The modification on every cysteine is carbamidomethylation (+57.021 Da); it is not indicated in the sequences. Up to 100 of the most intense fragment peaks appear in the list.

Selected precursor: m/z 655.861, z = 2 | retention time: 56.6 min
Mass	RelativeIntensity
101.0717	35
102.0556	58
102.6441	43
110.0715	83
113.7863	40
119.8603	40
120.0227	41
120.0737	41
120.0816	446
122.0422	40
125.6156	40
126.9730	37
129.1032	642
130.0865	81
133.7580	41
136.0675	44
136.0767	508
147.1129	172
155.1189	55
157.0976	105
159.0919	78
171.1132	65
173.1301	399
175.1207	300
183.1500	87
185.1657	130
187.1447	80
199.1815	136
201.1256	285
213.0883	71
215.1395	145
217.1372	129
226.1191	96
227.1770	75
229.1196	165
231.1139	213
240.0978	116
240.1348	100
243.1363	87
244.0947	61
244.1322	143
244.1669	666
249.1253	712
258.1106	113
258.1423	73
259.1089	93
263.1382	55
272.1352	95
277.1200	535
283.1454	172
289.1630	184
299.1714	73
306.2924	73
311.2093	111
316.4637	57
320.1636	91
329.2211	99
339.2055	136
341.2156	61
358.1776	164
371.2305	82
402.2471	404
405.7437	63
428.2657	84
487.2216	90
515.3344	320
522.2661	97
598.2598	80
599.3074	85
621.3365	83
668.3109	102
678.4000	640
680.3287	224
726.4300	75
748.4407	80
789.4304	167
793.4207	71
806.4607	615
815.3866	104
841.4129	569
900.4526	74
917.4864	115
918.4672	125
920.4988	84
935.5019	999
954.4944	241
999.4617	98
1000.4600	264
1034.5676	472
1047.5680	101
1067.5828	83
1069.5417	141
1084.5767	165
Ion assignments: {"a2+": 129.1032, "y1-NH3+": 130.0865, "immonium Y": 136.0767, "y1+": 147.1129, "b2+": 157.0976, "b3-H2O+": 226.1191, "b3+": 244.1322, "y2+": 244.1669, "internal GYV": 320.1636, "b4-H2O+": 339.2055, "internal GSLI": 371.2305, "y4+": 522.2661, "y5+": 621.3365, "y7+": 841.4129, "y8+": 954.4944, "y9+": 1067.5828}
Suggested sequence: VGSLIGYVYDPK
Confidence: 0.99
Other candidates: none close
Modifications: none
Bonds covered: 8 of 11
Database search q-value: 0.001
Measured neutral mass: 1309.707 Da
Order not shown by the fragments: V1-G2, G6-Y7, Y9-D10

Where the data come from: The peptides come from proteins digested with trypsin. The peptide ions were fragmented by HCD; the mass spectrometer was Orbitrap Fusion Lumos.